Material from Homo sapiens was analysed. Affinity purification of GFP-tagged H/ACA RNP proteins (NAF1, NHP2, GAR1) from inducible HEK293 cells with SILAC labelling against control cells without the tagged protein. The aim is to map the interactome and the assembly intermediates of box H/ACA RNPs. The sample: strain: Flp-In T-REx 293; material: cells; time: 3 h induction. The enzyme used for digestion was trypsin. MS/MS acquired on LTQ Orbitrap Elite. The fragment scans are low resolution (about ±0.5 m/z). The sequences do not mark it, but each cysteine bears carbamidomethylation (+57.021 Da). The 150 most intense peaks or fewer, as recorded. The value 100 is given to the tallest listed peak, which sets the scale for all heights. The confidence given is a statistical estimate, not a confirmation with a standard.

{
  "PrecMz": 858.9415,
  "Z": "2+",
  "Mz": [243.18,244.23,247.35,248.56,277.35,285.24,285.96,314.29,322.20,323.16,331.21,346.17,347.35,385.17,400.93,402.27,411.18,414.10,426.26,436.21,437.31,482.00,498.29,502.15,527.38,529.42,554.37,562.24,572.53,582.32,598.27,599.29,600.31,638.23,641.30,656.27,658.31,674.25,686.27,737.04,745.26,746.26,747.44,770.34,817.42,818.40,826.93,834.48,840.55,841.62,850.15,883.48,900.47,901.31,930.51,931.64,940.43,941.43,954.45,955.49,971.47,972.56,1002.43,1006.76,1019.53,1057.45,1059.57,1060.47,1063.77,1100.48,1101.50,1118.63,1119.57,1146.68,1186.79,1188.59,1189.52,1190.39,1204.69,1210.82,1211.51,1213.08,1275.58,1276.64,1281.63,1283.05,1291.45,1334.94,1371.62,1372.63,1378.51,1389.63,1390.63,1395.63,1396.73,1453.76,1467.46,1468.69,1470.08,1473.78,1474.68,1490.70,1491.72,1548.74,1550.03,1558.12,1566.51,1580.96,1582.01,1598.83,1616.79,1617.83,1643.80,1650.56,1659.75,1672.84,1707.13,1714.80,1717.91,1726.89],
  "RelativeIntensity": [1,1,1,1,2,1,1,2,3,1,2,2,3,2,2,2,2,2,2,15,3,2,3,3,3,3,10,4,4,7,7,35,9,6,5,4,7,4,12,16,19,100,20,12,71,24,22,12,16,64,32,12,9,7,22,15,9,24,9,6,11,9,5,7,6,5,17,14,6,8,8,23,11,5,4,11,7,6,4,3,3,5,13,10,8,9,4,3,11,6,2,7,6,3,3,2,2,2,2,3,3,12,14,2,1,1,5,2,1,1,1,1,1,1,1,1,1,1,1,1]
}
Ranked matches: {"LITNSEEIAFYNGNK[Label:2H(4)]": "very strong, 99%"}
Calculated mass: 1715.8668 Da | Share of listed intensity explained: 61% | Bonds covered: 11 of 14 | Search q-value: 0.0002 | Protein match: ATP-binding cassette sub-family D member 3 (ABCD3, P28288) | Precursor neutral mass: 1715.868 Da
Interpreted peaks:
y3	322.20
y4	436.21
y5	599.29
y6	746.26
y7	817.42
y8	930.51
y9	1059.57
y10	1188.59
y11	1275.58
y11++	638.23
y12	1389.63
y13	1490.70
b5	529.42
b6	658.31
b8	900.47
b9	971.47
b10	1118.63
b11	1281.63
b12	1395.63
y5-NH3	582.32
y12-H2O	1371.62
y13-NH3	1473.78
y13-H2O++	737.04
b6-NH3	641.30
b7-NH3	770.34
b8-NH3	883.48
b9-NH3	954.45
b10-H2O	1100.48
b14-H2O	1548.74
precursor-H2O++	850.15
y4 M+1	437.31
y5 M+1	600.31
y6 M+1	747.44
y7 M+1	818.40
y8 M+1	931.64
b9-NH3 M+1	955.49
y9 M+1	1060.47
b10 M+1	1119.57
y10 M+1	1189.52
y11 M+1	1276.64
y12 M+1	1390.63
y13-NH3 M+1	1474.68